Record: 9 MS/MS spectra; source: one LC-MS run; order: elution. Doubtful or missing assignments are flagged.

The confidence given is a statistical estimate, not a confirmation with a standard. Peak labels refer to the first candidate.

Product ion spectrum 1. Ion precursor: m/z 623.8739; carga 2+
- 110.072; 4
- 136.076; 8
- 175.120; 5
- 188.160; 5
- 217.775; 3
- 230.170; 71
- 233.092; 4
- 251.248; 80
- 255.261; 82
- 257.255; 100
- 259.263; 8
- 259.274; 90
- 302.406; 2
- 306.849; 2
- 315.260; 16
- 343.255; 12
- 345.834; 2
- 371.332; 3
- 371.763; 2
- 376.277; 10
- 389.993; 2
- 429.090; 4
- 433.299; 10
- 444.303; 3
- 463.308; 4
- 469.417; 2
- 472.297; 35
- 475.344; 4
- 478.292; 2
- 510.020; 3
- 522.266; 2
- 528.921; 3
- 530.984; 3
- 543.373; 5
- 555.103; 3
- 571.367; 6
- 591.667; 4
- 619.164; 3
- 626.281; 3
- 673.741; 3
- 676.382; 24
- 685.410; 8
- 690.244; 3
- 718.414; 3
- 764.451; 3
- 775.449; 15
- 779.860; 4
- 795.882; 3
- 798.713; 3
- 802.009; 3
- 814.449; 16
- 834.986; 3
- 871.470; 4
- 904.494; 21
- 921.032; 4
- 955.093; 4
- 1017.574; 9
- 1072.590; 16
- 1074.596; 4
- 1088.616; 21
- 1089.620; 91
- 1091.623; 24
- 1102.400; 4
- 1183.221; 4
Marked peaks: y1 (376.277) | y2 (433.299) | y4 (676.382) | y5 (775.449) | y6 (904.494) | b1 (343.255) | b2 (472.297) | b3 (571.367) | b4 (685.410) | b5 (814.449) | b6 (871.470) | a1 (315.260) | a2 (444.303) | a3 (543.373) | intact tag (230.170)
Call: [+229.1629]-IEVNEGK[+229.1629] [favoured, 80%]

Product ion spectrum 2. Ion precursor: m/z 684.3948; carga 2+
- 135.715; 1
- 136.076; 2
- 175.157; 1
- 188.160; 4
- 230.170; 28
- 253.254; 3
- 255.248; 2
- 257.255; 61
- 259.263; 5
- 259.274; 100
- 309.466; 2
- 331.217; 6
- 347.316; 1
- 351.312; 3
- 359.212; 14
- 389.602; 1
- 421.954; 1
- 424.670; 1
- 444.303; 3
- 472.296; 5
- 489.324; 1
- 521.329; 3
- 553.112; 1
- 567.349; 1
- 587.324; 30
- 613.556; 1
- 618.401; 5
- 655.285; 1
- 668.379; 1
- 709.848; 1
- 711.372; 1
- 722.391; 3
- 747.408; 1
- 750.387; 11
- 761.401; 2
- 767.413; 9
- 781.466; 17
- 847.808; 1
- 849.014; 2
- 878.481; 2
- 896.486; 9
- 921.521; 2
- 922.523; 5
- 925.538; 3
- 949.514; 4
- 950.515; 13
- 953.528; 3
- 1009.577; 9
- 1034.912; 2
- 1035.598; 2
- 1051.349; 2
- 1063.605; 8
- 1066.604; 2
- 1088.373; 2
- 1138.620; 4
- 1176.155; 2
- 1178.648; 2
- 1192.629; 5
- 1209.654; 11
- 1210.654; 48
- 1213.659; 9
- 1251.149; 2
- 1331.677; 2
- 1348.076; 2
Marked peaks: nothing assigned
Call: no reliable match

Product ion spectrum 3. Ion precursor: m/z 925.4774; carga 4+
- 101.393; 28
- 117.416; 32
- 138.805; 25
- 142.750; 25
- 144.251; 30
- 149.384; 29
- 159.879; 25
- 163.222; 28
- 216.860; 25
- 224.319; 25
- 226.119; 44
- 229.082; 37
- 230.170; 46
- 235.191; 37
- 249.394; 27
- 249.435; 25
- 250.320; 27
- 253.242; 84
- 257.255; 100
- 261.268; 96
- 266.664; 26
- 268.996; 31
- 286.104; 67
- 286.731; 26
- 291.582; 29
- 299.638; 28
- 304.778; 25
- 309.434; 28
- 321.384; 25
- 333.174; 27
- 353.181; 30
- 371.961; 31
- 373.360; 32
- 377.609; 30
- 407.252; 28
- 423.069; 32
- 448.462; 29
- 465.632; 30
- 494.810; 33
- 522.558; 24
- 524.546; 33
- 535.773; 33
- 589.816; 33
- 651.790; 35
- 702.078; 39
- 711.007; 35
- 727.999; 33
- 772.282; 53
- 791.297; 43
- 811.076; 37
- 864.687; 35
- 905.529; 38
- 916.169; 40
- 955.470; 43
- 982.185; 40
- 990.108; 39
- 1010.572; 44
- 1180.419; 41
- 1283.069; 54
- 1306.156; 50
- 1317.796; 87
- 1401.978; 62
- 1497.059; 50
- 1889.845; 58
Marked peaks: y8 (1317.796) | y12^2 (1010.572) | b2 (229.082) | b3 (286.104) | intact tag (230.170)
Call: [+42.0106]-ADGINPQSNFVDEHLDDDK[+229.1629]PPGGK[+229.1629]EFK[+229.1629] [uncertain, 60%]

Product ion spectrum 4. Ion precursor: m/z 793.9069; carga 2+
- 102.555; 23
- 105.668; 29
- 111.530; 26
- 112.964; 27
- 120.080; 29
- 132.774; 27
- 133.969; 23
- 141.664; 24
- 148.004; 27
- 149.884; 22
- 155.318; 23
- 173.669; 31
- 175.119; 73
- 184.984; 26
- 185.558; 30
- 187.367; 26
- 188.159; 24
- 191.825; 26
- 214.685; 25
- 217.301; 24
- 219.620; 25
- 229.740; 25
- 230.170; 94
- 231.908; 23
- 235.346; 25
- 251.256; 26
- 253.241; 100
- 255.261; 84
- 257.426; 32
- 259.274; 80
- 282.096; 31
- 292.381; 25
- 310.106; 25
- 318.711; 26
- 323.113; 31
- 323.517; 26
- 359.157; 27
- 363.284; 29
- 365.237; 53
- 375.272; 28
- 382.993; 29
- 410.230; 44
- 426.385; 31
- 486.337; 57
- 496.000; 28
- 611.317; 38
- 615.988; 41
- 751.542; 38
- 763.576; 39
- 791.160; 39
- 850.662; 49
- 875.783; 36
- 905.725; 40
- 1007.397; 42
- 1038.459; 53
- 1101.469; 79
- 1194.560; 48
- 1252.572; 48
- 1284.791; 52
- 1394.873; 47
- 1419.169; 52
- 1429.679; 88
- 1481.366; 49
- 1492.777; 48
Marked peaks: y1 (175.119) | y4 (486.337) | y9 (1194.560) | b6 (1101.469) | a1 (365.237) | intact tag (230.170)
Call: [+229.1629]-YYWEDDVIVR [outside chance, 30%]

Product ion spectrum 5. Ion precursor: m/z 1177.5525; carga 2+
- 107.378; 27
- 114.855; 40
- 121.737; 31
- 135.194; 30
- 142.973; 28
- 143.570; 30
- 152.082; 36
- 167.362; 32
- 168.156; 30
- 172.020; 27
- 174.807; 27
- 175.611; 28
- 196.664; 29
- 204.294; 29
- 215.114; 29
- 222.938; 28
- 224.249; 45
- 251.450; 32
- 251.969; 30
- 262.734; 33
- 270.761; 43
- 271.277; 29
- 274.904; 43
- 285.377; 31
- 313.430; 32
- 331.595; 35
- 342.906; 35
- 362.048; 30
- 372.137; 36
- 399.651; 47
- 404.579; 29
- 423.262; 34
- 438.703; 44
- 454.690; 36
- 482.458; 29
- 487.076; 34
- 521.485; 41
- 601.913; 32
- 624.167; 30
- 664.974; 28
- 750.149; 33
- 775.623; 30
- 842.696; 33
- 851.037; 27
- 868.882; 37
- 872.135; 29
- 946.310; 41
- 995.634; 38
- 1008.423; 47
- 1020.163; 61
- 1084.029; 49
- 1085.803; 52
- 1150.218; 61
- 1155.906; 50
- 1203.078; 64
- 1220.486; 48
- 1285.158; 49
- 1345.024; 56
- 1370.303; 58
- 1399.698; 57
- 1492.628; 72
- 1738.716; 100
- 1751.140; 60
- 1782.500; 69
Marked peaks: nothing assigned
Call: no peptide assigned

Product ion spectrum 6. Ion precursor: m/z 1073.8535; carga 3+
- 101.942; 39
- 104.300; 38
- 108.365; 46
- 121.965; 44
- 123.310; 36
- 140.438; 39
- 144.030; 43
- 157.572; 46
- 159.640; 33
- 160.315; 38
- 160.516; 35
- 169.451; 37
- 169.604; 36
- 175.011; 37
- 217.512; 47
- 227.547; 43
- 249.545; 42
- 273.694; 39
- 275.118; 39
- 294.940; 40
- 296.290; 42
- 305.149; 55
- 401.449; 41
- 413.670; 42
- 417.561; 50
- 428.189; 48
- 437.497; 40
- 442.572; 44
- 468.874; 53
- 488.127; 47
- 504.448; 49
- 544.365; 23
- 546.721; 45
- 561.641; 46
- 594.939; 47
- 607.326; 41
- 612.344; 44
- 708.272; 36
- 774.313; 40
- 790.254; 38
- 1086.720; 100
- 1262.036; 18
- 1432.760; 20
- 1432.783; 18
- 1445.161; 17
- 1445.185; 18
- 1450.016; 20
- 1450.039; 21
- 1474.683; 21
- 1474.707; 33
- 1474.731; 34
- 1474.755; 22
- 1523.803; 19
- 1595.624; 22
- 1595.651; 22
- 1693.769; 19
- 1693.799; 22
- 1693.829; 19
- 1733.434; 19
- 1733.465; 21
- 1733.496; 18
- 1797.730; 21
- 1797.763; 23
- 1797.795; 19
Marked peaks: nothing assigned
Call: unidentified

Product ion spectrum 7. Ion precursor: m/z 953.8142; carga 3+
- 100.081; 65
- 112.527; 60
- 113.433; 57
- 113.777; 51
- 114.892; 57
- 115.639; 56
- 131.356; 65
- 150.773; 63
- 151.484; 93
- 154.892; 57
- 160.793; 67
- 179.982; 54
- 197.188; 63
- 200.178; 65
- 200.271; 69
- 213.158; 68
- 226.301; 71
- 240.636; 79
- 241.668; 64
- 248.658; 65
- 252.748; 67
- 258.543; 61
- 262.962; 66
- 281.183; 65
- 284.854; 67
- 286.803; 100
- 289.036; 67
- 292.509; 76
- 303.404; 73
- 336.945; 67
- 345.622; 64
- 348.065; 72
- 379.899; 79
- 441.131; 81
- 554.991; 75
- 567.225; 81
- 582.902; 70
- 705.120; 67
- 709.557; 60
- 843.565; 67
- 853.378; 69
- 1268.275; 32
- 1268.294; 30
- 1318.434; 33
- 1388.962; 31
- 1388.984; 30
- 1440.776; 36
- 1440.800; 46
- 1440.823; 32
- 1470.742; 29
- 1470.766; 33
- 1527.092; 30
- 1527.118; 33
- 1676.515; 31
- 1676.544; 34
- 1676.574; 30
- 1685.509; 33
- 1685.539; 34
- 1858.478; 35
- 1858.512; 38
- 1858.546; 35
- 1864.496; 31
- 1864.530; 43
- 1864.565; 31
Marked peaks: nothing assigned
Call: no reliable match

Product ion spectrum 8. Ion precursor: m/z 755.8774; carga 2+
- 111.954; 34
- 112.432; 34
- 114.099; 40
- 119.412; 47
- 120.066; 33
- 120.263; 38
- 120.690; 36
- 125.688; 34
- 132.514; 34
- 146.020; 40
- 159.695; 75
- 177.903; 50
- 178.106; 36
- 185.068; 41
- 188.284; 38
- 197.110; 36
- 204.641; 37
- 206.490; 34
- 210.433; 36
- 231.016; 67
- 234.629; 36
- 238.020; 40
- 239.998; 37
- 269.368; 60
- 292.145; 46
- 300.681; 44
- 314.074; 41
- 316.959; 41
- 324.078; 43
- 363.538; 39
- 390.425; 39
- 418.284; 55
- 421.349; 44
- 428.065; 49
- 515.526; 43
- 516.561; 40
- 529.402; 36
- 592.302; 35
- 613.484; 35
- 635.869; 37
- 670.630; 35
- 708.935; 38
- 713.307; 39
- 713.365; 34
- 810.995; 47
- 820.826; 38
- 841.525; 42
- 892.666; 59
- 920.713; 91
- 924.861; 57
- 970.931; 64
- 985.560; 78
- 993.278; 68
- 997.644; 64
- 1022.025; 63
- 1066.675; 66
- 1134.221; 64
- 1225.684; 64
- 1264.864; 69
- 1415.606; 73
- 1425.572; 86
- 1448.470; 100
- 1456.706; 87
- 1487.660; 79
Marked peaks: nothing assigned
Call: unidentified

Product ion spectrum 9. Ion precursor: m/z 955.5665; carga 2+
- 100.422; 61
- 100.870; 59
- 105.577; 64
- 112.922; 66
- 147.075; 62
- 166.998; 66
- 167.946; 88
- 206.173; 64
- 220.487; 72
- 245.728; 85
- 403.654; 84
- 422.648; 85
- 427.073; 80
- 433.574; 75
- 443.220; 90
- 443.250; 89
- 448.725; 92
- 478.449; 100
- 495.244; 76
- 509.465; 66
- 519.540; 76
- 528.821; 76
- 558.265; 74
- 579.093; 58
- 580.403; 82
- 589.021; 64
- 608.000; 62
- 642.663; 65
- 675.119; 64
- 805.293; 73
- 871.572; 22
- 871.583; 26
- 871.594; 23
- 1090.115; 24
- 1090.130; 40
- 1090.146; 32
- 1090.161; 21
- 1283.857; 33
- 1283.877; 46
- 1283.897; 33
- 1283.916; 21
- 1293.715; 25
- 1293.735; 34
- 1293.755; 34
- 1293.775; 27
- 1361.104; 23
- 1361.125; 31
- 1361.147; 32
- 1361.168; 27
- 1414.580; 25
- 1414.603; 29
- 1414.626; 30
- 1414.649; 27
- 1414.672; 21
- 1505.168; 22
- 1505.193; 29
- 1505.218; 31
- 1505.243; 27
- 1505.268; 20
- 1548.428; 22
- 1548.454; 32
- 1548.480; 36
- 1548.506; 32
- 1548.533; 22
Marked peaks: y1 (147.075) | b10 (1293.715)
Call: [+229.1629]-TNISLLPGMHIK[+229.1629]Q [outside chance, 30%]

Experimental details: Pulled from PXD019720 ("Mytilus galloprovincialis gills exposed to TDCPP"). Sample origin: Mytilus galloprovincialis. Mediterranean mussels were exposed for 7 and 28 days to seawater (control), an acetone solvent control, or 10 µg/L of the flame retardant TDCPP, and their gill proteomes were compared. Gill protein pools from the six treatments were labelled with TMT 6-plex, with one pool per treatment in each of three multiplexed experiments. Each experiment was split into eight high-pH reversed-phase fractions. The sample: run type: fraction series; material: gills; mixed conditions: control, solvent control (acetone) and TDCPP 10 µg/L at 7 and 28 days; extract: high pH reversed-phase peptide fraction; fraction: fraction 3. Digest: trypsin. Tandem mass spectra were obtained on LTQ Orbitrap Elite.